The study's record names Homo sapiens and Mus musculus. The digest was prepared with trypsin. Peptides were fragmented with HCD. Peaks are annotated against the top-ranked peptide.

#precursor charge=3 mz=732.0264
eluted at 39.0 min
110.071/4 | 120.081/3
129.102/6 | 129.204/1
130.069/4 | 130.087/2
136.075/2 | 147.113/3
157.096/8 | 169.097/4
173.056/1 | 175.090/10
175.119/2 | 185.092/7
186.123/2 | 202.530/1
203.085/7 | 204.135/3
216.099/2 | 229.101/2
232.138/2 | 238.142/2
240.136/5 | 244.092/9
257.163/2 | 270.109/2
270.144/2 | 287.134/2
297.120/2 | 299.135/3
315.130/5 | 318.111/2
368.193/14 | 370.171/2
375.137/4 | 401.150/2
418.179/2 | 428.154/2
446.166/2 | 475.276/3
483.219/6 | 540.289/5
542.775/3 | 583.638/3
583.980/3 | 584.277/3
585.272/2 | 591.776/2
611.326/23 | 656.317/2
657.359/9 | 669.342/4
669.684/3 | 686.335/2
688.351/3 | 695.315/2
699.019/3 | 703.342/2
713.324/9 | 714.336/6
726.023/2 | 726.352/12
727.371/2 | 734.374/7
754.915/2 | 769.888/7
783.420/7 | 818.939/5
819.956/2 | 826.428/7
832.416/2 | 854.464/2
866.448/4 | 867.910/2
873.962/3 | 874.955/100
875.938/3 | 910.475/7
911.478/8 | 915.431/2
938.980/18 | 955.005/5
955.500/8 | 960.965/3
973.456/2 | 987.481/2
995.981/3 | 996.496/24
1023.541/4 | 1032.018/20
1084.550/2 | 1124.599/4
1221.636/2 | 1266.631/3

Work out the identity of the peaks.
y1 175.119, y2 232.138, y6 540.289, y7 669.342, y8 726.352, y16++ 734.374, y17++ 769.888, y18++ 826.428, y19++ 874.955, y20++ 910.475, y21++ 938.980, y22++ 996.496, y23++ 1032.018, y23+++ 688.351, b2 203.085, b3 318.111, b4 375.137, b5 446.166, b7 656.317, y19-NH3++ 866.448, y22-H2O++ 987.481, b5-H2O 428.154, b22-NH3++ 973.456, a2 175.090, a5 418.179, precursor-H2O+++ 726.023, int GV-CO 129.102, int GV 157.096, int AP 169.097, int DG 173.056, int ADG 244.092, int ADGA 315.130

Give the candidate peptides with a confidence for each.
1. MADGAPLAGVRGGLSDGEGPPGGR (99%)